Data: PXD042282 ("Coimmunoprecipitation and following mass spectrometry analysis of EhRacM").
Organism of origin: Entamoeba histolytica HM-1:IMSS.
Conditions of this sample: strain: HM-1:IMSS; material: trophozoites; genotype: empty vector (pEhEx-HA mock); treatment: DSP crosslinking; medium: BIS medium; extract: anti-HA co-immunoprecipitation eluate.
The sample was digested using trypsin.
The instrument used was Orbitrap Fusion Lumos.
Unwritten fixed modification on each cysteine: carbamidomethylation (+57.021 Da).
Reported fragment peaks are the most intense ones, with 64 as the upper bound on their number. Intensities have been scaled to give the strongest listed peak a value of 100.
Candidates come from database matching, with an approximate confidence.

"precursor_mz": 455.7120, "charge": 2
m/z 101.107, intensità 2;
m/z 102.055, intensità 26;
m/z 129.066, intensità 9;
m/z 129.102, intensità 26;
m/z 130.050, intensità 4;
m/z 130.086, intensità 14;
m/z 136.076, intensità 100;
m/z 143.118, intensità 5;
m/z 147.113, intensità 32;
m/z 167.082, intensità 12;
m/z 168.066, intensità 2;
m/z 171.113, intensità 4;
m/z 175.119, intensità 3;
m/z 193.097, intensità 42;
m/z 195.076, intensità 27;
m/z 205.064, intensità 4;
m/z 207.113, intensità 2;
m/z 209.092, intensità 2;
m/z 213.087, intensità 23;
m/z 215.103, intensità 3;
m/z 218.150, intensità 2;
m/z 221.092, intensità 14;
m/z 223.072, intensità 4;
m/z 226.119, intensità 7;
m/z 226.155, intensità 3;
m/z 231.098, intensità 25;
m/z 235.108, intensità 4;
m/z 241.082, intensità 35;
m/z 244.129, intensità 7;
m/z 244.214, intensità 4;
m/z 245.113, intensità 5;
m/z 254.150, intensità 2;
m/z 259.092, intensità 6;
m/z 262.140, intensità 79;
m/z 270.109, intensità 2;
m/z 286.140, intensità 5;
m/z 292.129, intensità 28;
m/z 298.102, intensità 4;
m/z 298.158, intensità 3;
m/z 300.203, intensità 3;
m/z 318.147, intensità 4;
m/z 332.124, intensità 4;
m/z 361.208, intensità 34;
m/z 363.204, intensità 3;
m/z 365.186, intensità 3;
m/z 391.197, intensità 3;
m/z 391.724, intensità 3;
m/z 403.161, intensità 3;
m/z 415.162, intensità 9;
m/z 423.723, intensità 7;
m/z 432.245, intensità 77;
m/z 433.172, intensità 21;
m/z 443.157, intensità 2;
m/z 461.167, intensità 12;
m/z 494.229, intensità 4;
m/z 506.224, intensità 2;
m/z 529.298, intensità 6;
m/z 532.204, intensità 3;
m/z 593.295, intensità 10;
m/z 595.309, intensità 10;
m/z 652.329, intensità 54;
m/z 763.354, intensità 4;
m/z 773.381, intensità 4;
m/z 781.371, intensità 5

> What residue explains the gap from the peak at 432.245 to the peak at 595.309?
The residue matching the gap of 163.064 is tyrosine (Y), residue mass 163.063.

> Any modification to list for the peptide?
Modifications to report: none.

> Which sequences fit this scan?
{"EEGYAVDK": 0.99}

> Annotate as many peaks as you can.
mz,ion
101.107,immonium K
102.055,a1
129.102,y1-H2O
130.086,y1-NH3
136.076,immonium Y
143.118,internal-AV-CO
147.113,y1
171.113,internal-AV
193.097,internal-GY-CO
207.113,internal-YA-CO
215.103,internal-VD
221.092,internal-GY
231.098,a2
235.108,internal-YA
241.082,b2-H2O
244.129,y2-H2O
245.113,y2-NH3
259.092,b2
262.140,y2
286.140,internal-AVD
292.129,internal-GYA
298.102,b3-H2O
298.158,y5^2
361.208,y3
391.197,internal-GYAV
432.245,y4
461.167,b4-H2O
532.204,b5-H2O
595.309,y5
652.329,y6
781.371,y7
Probable co-eluting peptide: M[Oxidation]GIVEM[Oxidation]AK (2+, m/z 455.72): b2 205.064, y2 218.150, b3 318.147, y3 365.186, y4 494.229, y5 593.295